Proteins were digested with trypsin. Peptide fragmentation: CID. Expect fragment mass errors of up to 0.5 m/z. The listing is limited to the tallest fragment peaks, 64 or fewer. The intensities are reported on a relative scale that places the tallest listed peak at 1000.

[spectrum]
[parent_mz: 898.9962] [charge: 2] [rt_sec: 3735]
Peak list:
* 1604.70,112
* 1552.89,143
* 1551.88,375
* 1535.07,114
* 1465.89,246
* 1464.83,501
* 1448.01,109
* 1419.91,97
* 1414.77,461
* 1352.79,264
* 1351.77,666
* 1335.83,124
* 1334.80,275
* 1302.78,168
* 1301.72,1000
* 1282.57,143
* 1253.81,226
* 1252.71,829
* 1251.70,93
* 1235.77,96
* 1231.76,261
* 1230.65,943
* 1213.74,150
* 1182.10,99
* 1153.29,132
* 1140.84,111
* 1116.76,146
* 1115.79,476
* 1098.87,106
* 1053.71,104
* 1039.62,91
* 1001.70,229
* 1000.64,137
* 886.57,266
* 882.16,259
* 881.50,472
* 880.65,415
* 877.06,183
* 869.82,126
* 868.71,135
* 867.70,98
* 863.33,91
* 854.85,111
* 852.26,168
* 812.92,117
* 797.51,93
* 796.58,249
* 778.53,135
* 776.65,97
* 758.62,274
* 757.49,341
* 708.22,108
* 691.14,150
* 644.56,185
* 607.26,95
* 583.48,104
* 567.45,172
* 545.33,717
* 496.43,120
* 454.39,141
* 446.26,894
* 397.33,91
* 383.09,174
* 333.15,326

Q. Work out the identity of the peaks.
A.
333.15: y3 +SAR
446.26: y4 +L
545.33: y5 +V
644.56: y6 +V
886.57: y8 +QN
1001.70: y9 +D
1115.79: y10 +N
1230.65: y11 +D
1301.72: y12 +A
1414.77: y13 +L
757.49: y14(2+) +V
496.43: b5
567.45: b6 +A
796.58: b8 +DN
1039.62: b10 +DQ
1252.71: b12 +NV
1351.77: b13 +V
1464.83: b14 +L
1551.88: b15 +S
778.53: b8-H2O
1235.77: b12-NH3
1334.80: b13-NH3
797.51: b8+i
1116.76: y10+i
1231.76: y11+i
1253.81: b12+i
1302.78: y12+i
1335.83: b13-NH3+i
1352.79: b13+i
1465.89: b14+i
1552.89: b15+i

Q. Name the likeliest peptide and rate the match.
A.
#1 ALVVLADNDQNVVLSAR | very strong

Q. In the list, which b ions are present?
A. b5, b6, b8, b10, b12, b13, b14 and b15.

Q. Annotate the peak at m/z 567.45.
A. m/z 567.45 is labelled b6, which refers to the first 6 residues (ALVVLA), charge 1+.

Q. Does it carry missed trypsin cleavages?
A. Count: 0.

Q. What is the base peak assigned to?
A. m/z 1301.72 represents y12, namely the last 12 residues (ADNDQNVVLSAR), charge 1+.